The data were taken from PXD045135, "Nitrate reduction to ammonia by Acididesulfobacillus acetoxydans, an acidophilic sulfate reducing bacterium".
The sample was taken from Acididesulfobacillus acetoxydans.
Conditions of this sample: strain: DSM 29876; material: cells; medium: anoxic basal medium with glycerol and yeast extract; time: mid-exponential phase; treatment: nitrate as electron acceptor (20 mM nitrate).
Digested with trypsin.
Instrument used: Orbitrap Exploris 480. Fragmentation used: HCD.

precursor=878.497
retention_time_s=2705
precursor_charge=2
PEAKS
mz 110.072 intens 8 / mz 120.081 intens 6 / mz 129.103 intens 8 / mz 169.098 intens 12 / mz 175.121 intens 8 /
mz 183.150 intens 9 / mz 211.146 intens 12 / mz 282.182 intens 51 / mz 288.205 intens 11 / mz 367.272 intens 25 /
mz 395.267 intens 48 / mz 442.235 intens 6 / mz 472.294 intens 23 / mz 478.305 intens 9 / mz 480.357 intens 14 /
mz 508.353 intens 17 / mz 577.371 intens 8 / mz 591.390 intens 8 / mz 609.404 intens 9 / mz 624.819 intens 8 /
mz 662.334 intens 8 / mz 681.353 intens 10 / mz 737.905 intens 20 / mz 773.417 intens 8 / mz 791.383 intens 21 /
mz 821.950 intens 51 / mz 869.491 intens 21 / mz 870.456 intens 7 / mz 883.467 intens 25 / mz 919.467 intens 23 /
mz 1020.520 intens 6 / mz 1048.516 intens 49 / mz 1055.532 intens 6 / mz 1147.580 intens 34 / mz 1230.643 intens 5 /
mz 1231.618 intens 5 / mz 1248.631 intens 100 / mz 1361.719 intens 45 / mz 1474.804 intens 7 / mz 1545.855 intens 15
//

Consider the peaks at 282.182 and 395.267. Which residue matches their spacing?
For a gap of 113.085, the match is leucine or isoleucine (L/I), with residue mass 113.084.

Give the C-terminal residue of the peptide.
It is arginine (R).

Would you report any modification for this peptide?
No, none.

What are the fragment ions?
{"internal-PA": 169.098, "y1": 175.121, "a2": 183.150, "b2": 211.146, "b3": 282.182, "y2": 288.205, "a4": 367.272, "b4": 395.267, "a5": 480.357, "b5": 508.353, "b6-H2O": 591.390, "b6": 609.404, "y10++": 624.819, "y5": 662.334, "y11++": 681.353, "y12++": 737.905, "y13++": 773.417, "y6": 791.383, "y14++": 821.950, "prec-H2O++": 869.491, "y7": 919.467, "y8": 1048.516, "y9": 1147.580, "y10-NH3": 1231.618, "y10": 1248.631, "y11": 1361.719, "y12": 1474.804, "y13": 1545.855}

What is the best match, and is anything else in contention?
LPALITVEKEMNELR
Est. probability: 99%

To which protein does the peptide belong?
Electron transfer flavoprotein small subunit (DEACI_2541, A0A8S0WZA0), residues 175 to 189.

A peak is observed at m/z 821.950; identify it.
The peak at m/z 821.950 belongs to y14++, i.e. the last 14 residues (PALITVEKEMNELR), charge 2+.

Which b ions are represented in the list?
b2, b3, b4, b5 and b6.